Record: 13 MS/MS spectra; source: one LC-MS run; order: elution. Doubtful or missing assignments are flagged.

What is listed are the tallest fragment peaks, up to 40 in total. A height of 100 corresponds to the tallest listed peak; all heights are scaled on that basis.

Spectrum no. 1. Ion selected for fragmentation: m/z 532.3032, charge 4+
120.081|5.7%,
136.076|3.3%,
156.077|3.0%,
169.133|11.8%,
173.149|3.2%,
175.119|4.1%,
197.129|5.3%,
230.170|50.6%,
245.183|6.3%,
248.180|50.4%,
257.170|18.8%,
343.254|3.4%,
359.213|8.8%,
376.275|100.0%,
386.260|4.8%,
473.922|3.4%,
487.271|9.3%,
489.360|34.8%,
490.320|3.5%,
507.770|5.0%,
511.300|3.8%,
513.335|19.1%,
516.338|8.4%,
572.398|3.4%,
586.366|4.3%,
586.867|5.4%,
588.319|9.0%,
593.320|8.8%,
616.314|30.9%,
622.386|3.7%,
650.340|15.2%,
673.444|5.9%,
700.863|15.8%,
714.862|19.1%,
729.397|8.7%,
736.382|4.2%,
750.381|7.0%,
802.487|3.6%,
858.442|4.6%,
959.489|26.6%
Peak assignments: {"230.17": "tag ion", "257.17": "y_2^2", "343.25": "b_1", "376.28": "y_1", "513.34": "y_2", "593.32": "b_8^2", "650.34": "b_9^2", "714.86": "b_10^2", "750.38": "b_11^2"}
Shortlist:
  [+229.1629]-ILEREGEENEALHK[+229.1629] selected as M+1 - 0.90

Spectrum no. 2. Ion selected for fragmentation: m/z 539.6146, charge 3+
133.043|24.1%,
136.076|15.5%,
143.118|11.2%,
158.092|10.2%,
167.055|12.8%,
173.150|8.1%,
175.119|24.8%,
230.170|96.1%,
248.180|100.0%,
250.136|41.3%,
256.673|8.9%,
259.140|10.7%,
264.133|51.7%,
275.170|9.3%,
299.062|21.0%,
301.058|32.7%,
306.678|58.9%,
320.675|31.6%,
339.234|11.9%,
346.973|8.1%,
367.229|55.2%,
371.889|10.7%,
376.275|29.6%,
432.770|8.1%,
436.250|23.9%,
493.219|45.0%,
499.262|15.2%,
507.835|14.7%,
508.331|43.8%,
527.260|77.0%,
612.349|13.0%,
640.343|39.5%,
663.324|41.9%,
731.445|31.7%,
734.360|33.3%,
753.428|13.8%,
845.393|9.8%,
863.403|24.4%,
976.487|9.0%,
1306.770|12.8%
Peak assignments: {"133.04": "immonium C(cam)", "158.09": "y_1-17", "175.12": "y_1", "230.17": "tag ion", "259.14": "y_2-17", "264.13": "b_2^2", "320.68": "b_3^2", "339.23": "a_1", "367.23": "b_1", "493.22": "y_4", "499.26": "a_2", "527.26": "b_2", "612.35": "a_3", "640.34": "b_3", "663.32": "y_6", "734.36": "y_7", "753.43": "b_4", "845.39": "y_8-18", "863.40": "y_8", "976.49": "y_9"}
Shortlist:
  [+229.1629]-HC[+57.0215]LLEAGIGC[+57.0215]TR selected as M+1 - 0.99

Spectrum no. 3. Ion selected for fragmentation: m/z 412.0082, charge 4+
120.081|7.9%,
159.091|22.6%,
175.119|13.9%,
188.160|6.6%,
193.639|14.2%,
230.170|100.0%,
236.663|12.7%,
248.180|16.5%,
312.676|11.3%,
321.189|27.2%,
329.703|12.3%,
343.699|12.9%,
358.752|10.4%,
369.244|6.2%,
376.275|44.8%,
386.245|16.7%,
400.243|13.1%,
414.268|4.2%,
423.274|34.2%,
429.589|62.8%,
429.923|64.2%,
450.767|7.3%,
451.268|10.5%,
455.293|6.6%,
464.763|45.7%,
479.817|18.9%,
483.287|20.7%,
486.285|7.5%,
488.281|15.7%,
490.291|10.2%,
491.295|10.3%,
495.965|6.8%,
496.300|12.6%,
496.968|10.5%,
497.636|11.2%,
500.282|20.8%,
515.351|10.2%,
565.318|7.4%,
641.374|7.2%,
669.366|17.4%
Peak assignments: {"159.09": "immonium W", "193.64": "b_1^2", "230.17": "tag ion", "343.70": "b_3^2", "358.75": "y_4^2", "376.28": "y_1", "400.24": "b_4^2", "414.27": "y_5-18^2", "423.27": "y_5^2", "464.76": "b_5^2", "479.82": "y_6^2", "483.29": "b_2-17", "500.28": "b_6^2", "515.35": "y_2-17", "669.37": "b_3-17"}
Shortlist:
  [+229.1629]-RNWIEALRK[+229.1629] selected as M+1 - 0.99

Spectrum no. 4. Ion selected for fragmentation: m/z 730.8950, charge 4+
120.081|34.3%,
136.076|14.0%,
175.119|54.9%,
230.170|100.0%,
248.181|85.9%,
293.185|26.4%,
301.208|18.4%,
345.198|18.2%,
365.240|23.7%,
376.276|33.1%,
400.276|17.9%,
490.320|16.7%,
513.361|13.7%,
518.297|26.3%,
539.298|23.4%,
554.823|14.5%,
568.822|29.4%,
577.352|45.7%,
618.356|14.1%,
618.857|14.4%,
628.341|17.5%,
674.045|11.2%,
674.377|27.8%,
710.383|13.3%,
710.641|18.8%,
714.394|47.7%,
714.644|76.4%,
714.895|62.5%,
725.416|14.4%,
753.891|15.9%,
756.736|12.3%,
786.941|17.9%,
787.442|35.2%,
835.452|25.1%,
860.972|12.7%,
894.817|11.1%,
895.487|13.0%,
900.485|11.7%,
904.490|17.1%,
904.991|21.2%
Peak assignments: {"120.08": "immonium F", "230.17": "tag ion", "301.21": "b_1", "376.28": "y_1", "400.28": "b_2", "490.32": "y_2", "513.36": "b_3", "577.35": "y_3", "714.39": "b_11-17^2", "714.90": "b_11-17^2 M+1", "786.94": "b_12^2", "787.44": "b_12^2 M+1", "835.45": "y_5-17"}
Shortlist:
  [+229.1629]-AVISQFQRPSTQFSLM[+15.9949]QFSNK[+229.1629] selected as M+2 - 0.50
  [+229.1629]-AVISQFQ[+0.9840]RPSTQFSLM[+15.9949]QFSNK[+229.1629] selected as M+1 - 0.15
  [+229.1629]-AVISQ[+0.9840]FQRPSTQFSLM[+15.9949]QFSNK[+229.1629] selected as M+1 - 0.15
  [+229.1629]-AVISQFQRPSTQ[+0.9840]FSLM[+15.9949]QFSNK[+229.1629] selected as M+1 - 0.10
Either deamidation, or the instrument picked a heavier isotope.

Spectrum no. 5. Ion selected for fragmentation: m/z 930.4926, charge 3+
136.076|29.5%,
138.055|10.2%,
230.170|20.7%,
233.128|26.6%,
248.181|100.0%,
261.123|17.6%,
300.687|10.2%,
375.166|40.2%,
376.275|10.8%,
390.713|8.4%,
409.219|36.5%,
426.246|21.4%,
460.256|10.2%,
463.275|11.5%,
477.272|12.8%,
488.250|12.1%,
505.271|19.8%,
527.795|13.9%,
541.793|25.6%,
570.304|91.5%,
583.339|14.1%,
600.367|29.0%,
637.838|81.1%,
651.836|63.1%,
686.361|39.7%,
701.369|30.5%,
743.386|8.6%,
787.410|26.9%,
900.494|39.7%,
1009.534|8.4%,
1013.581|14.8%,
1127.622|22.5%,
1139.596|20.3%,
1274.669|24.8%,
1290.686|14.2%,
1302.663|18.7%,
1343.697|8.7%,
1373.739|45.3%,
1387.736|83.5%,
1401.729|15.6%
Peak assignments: {"136.08": "immonium Y", "230.17": "tag ion", "233.13": "internal PY-28", "261.12": "internal PY", "300.69": "b_3^2", "375.17": "internal PYN", "409.22": "y_4-17", "426.25": "y_4", "477.27": "b_7^2", "488.25": "internal PYNI", "541.79": "b_8^2", "570.30": "b_9^2", "583.34": "b_3-17", "600.37": "b_3", "651.84": "b_10^2", "686.36": "y_6", "701.37": "b_11^2", "787.41": "y_7", "900.49": "y_8", "1013.58": "y_9", "1127.62": "y_10", "1139.60": "b_9", "1274.67": "a_10", "1290.69": "y_11", "1302.66": "b_10", "1373.74": "a_11", "1387.74": "y_12", "1401.73": "b_11"}
Shortlist:
  [+229.1629]-VRDPAGQEGYVPYNILTPYPGPR selected as M+1 - 0.99

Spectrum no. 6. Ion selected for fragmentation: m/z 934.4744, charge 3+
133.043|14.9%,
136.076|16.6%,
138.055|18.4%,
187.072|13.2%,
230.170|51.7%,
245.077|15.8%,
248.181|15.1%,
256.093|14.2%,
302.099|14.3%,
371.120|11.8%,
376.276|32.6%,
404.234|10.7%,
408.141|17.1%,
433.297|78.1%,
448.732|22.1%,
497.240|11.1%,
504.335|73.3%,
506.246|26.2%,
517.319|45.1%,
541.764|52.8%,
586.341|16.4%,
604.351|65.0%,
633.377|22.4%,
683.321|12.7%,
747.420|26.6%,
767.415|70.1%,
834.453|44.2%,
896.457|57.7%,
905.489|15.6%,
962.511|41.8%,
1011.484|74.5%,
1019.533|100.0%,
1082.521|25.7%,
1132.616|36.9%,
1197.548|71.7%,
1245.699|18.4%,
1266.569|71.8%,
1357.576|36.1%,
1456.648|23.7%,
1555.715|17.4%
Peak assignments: {"133.04": "immonium C(cam)", "136.08": "immonium Y", "187.07": "internal DA", "230.17": "tag ion", "245.08": "internal ED", "302.10": "internal DAD", "376.28": "y_1", "404.23": "b_2", "408.14": "internal YED", "433.30": "y_2", "504.34": "y_3", "517.32": "b_3", "586.34": "b_4-18", "604.35": "b_4", "633.38": "y_4", "747.42": "y_5", "767.42": "b_5", "834.45": "y_6", "896.46": "b_6", "905.49": "y_7", "962.51": "y_8", "1011.48": "b_7", "1019.53": "y_9", "1082.52": "b_8", "1132.62": "y_10", "1197.55": "b_9", "1245.70": "y_11", "1357.58": "b_10", "1456.65": "b_11", "1555.72": "b_12"}
Shortlist:
  [+229.1629]-SSLSYEDADC[+57.0215]VVIIGGASNEAGK[+229.1629] selected as M+1 - 0.99

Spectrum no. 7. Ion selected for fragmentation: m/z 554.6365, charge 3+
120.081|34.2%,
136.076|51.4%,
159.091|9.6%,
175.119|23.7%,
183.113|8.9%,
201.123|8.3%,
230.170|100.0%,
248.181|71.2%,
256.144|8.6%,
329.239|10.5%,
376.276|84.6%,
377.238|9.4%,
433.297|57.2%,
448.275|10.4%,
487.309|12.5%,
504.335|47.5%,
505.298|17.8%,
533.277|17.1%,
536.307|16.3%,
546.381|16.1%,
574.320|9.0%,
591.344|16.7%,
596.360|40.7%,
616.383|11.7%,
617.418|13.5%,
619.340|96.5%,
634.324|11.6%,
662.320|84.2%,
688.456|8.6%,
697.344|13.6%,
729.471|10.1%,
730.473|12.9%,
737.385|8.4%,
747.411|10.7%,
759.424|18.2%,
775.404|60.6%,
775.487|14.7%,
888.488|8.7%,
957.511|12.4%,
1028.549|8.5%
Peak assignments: {"120.08": "immonium F", "136.08": "immonium Y", "159.09": "immonium W", "230.17": "tag ion", "376.28": "y_1", "377.24": "b_1", "433.30": "y_2", "448.28": "b_2", "505.30": "b_3", "591.34": "a_4", "596.36": "y_3", "619.34": "b_4", "634.32": "y_9-17^2", "759.42": "y_4"}
Shortlist:
  [+229.1629]-FAGNPWYYGK[+229.1629] selected as M+1 - 0.99

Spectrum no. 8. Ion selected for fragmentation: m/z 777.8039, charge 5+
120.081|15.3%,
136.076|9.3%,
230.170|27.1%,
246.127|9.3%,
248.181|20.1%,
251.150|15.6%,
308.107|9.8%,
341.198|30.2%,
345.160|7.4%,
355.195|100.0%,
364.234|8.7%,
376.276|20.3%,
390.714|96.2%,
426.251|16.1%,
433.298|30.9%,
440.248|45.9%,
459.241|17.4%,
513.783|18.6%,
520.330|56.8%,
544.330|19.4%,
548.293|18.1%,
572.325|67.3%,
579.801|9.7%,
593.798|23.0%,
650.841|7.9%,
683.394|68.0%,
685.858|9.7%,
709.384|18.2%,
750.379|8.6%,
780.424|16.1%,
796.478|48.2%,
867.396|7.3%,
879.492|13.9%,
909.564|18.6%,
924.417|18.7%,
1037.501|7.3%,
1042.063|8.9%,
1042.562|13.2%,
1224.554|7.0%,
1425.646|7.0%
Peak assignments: {"120.08": "immonium F", "136.08": "immonium Y", "230.17": "tag ion", "251.15": "internal LH", "308.11": "internal FC[+57.0215]", "345.16": "internal C[+57.0215]LA", "355.20": "b_4^2", "364.23": "internal IHL", "376.28": "y_1", "390.71": "b_5^2", "433.30": "y_2", "440.25": "b_6^2", "459.24": "b_2", "513.78": "b_7^2", "520.33": "y_3", "544.33": "a_3", "572.33": "b_3", "593.80": "b_8^2", "683.39": "y_4", "685.86": "b_10^2", "709.38": "b_4", "750.38": "b_11^2", "780.42": "b_5", "796.48": "y_5", "879.49": "b_6", "909.56": "y_6", "1042.06": "y_17^2", "1042.56": "y_17^2 M+1"}
Shortlist:
  [+229.1629]-DNLHAVFC[+57.0215]LAEN[+0.9840]SVGPNATRPDDIHLLYSGK[+229.1629] selected as M+2 - 0.50
  [+229.1629]-DNLHAVFC[+57.0215]LAENSVGPN[+0.9840]ATRPDDIHLLYSGK[+229.1629] selected as M+2 - 0.25
  [+229.1629]-DNLHAVFC[+57.0215]LAENSVGPNATRPDDIHLLYSGK[+229.1629] selected as M+3 - 0.15
Either deamidation, or the instrument picked a heavier isotope.

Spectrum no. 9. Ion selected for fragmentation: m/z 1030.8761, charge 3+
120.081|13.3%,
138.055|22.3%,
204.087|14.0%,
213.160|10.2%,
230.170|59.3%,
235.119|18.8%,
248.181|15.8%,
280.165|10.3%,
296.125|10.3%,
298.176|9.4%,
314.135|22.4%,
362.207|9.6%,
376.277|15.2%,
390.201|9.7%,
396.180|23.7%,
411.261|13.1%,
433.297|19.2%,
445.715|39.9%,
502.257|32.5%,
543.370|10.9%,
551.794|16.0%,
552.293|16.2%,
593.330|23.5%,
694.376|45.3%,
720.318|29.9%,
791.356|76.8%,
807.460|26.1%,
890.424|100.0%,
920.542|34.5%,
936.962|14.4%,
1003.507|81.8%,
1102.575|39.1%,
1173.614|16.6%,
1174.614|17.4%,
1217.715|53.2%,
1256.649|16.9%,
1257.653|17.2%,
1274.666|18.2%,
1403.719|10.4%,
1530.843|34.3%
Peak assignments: {"120.08": "immonium F", "213.16": "internal VL", "230.17": "tag ion", "235.12": "internal HP", "280.17": "internal PTV-18", "296.13": "internal PTD-18", "298.18": "internal PTV", "314.14": "internal PTD", "362.21": "a_1", "376.28": "y_1", "390.20": "b_1", "411.26": "internal PTVL", "433.30": "y_2", "593.33": "y_3", "694.38": "y_4", "720.32": "b_4", "791.36": "b_5", "807.46": "y_5", "890.42": "b_6", "920.54": "y_6", "1003.51": "b_7", "1102.58": "b_8", "1173.61": "b_9", "1174.61": "b_9 M+1", "1217.72": "y_9", "1256.65": "b_10-18", "1257.65": "b_10-18 M+1", "1274.67": "b_10", "1403.72": "b_11-18", "1530.84": "y_12"}
Shortlist:
  [+229.1629]-C[+57.0215]SNEAVLVATFHPTDPTVLITC[+57.0215]GK[+229.1629] selected as M+2 - 0.99

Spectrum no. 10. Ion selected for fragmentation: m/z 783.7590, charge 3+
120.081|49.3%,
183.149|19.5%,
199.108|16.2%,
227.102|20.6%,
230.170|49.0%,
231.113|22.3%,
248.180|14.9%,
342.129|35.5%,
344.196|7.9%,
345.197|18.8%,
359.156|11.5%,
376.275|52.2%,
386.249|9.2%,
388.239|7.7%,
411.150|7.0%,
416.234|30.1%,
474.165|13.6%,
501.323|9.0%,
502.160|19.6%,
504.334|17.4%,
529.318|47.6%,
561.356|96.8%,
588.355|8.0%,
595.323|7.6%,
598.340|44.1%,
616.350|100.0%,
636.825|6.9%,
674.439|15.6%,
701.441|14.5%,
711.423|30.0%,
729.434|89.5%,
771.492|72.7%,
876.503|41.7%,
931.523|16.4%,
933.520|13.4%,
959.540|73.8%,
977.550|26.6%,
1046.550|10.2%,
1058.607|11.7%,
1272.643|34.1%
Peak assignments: {"120.08": "immonium F", "199.11": "internal PE-28", "227.10": "internal PE", "230.17": "tag ion", "342.13": "internal PED", "345.20": "b_1", "376.28": "y_1", "386.25": "y_5^2", "388.24": "a_2", "416.23": "b_2", "501.32": "a_3", "502.16": "internal PEDC[+57.0215]", "504.33": "y_2", "529.32": "b_3", "561.36": "y_3", "588.36": "a_4", "598.34": "b_4-18", "616.35": "b_4", "636.83": "y_9^2", "674.44": "y_4", "701.44": "a_5", "711.42": "b_5-18", "729.43": "b_5", "771.49": "y_5", "876.50": "b_6", "931.52": "y_6", "959.54": "b_7-18", "977.55": "b_7", "1046.55": "y_7", "1058.61": "b_8-18", "1272.64": "y_9"}
Shortlist:
  [+229.1629]-DALSLFTVPEDC[+57.0215]PIGQK[+229.1629] selected as M+1 - 0.99

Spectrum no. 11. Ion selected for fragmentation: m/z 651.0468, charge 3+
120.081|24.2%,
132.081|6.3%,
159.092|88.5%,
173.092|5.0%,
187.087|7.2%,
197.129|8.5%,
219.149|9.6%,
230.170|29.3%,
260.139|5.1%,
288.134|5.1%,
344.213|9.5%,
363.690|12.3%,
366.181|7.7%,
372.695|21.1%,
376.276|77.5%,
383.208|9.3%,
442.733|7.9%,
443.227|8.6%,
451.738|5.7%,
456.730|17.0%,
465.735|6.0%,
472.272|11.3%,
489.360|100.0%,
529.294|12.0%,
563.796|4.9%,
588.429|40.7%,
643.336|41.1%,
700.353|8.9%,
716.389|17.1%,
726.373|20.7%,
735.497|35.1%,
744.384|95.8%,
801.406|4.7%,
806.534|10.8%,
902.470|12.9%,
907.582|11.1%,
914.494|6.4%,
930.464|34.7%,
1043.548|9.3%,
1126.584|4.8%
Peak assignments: {"120.08": "immonium F", "159.09": "immonium W", "173.09": "internal TA", "230.17": "tag ion", "260.14": "internal TW-28", "288.13": "internal TW", "344.21": "b_1", "376.28": "y_1", "472.27": "b_2", "489.36": "y_2", "529.29": "b_3", "588.43": "y_3", "643.34": "b_4", "716.39": "a_5", "726.37": "b_5-18", "735.50": "y_4", "744.38": "b_5", "806.53": "y_5", "902.47": "a_6", "907.58": "y_6", "930.46": "b_6", "1043.55": "b_7", "1126.58": "b_8-18"}
Shortlist:
  [+229.1629]-NQGNTWLTAFVLK[+229.1629] selected as M+1 - 0.99

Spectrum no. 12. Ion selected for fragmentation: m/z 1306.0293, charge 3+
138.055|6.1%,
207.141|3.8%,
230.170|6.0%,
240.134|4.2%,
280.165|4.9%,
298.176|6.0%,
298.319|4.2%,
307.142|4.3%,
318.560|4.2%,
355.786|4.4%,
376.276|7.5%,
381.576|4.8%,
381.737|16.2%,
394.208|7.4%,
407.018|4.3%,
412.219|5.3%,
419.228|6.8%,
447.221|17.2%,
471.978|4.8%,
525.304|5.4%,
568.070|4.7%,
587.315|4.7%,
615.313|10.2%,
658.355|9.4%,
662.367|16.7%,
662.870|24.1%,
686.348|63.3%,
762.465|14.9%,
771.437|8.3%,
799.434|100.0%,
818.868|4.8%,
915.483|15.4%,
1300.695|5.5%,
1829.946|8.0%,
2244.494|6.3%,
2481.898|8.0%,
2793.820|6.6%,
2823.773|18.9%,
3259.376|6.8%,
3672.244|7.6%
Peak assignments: {"230.17": "tag ion", "240.13": "internal PAA", "280.17": "internal PLS-18", "298.18": "internal PLS", "376.28": "y_1", "381.74": "y_4^2", "412.22": "internal PLSN", "419.23": "a_2", "447.22": "b_2", "525.30": "internal PLSNL", "587.32": "a_4", "615.31": "b_4", "658.36": "a_5", "686.35": "b_5", "762.47": "y_4", "771.44": "a_6", "799.43": "b_6", "915.48": "y_14^2", "1829.95": "b_15"}
Shortlist:
  [+229.1629]-GC[+57.0215]PAALPLSNLYETLGVVGSTTTQLYTDRTEK[+229.1629] selected as M+2 - 0.90

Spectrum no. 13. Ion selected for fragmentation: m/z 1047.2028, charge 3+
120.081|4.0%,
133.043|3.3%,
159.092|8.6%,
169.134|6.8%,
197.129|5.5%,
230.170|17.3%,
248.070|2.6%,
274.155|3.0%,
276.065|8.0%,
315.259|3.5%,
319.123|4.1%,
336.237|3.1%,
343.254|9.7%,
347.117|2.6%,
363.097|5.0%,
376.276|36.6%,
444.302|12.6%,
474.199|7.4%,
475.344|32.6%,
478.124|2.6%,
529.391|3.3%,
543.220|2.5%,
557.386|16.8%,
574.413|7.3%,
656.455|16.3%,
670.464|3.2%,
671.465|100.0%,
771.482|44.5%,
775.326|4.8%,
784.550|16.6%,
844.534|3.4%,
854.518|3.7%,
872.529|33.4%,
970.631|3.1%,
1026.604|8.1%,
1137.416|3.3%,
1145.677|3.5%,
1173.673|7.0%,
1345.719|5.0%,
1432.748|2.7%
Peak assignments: {"120.08": "immonium F", "133.04": "immonium C(cam)", "159.09": "immonium W", "169.13": "internal PV-28", "197.13": "internal PV", "230.17": "tag ion", "248.07": "internal C[+57.0215]S", "276.07": "internal DC[+57.0215]", "315.26": "a_1", "319.12": "internal C[+57.0215]W-28", "336.24": "y_4^2", "343.25": "b_1", "347.12": "internal C[+57.0215]W", "363.10": "internal DC[+57.0215]S", "376.28": "y_1", "444.30": "b_2", "474.20": "internal PGFGD", "475.34": "y_2", "478.12": "internal DC[+57.0215]SD", "529.39": "a_3", "557.39": "b_3", "574.41": "y_3", "656.46": "b_4", "671.47": "y_4", "771.48": "b_5", "784.55": "y_5", "844.53": "a_6", "854.52": "b_6-18", "872.53": "b_6", "970.63": "y_6", "1026.60": "b_8", "1145.68": "a_9", "1173.67": "b_9", "1345.72": "b_11", "1432.75": "b_12"}
Shortlist:
  [+229.1629]-LTLVDTPGFGDSVDC[+57.0215]SDC[+57.0215]WLPVVK[+229.1629] selected as M+1 - 0.99

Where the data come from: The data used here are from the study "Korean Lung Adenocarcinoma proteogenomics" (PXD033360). Derived from Homo sapiens. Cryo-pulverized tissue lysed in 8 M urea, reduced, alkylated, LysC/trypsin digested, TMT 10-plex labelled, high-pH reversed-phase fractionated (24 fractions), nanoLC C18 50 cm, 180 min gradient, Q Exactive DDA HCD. Sample conditions: material: lung tissue; clinical group: never-smoker lung adenocarcinoma without EGFR or ALK alteration; extract: tryptic peptides, high-pH reversed-phase fraction, global proteome; fraction: 2. Digestion enzyme: trypsin. For these measurements the instrument was Q Exactive and fragmentation was done by HCD.